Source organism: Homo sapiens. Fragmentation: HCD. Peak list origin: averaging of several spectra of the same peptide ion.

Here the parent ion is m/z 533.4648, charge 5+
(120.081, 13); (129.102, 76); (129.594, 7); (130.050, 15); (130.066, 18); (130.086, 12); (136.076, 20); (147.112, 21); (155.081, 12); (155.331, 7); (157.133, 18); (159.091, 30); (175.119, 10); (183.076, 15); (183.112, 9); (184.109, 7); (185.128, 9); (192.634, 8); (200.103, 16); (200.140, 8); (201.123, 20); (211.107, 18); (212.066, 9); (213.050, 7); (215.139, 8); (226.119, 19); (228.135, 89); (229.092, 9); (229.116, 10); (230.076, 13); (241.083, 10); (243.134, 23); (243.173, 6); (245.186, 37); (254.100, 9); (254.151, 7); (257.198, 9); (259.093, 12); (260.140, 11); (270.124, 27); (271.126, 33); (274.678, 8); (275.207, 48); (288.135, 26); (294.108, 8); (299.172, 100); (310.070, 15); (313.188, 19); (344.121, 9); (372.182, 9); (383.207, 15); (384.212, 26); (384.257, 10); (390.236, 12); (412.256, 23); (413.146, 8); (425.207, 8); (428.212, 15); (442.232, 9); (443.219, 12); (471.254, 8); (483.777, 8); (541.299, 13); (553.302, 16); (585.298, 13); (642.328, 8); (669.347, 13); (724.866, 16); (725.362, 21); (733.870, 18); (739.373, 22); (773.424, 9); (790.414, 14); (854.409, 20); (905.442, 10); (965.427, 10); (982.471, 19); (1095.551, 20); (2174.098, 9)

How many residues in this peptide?
It contains 22 residues.

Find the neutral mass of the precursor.
Neutral mass: 2662.288 Da; formula: (m/z − 1.00728) × 5.

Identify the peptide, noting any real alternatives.
VQALEEANNDLENKIQDWYDKK
Reliability: high
Could also be: none

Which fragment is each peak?
299.172 [b3], 228.135 [b2], 129.102 [y1-18], 275.207 [y2], 159.091 [imm. W], 412.256 [b4], 243.134 [int LE], 739.373 [y5], 147.112 [y1], 725.362 [y11-17^2+], 1095.551 [y8], 136.076 [imm. Y], 201.123 [int DL-28], 854.409 [y6], 982.471 [y7], 313.188 [int QAL], 211.107 [b2-17], 157.133 [int AL-28], 733.870 [y11^2+], 553.302 [y4], 724.866 [y11-18^2+], 200.103 [int QA], 790.414 [y12^2+], 541.299 [b5], 669.347 [y10^2+], 230.076 [int ND], 259.093 [int EE], 130.086 [y1-17], 390.236 [y3], 443.219 [int ALEE], 241.083 [int EE-18], 965.427 [y7-17], 229.116 [int DL], 905.442 [b16^2+], 384.257 [a4], 257.198 [y2-18], 442.232 [int QALE], 372.182 [int LEE], 185.128 [int AL], 344.121 [int NND], 229.092 [int NN], 200.140 [a2], 215.139 [int LE-28], 129.594 [y2-17^2+]

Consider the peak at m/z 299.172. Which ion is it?
The peak at m/z 299.172 is the ion b3, which here means the first 3 residues (VQA), charge 1+.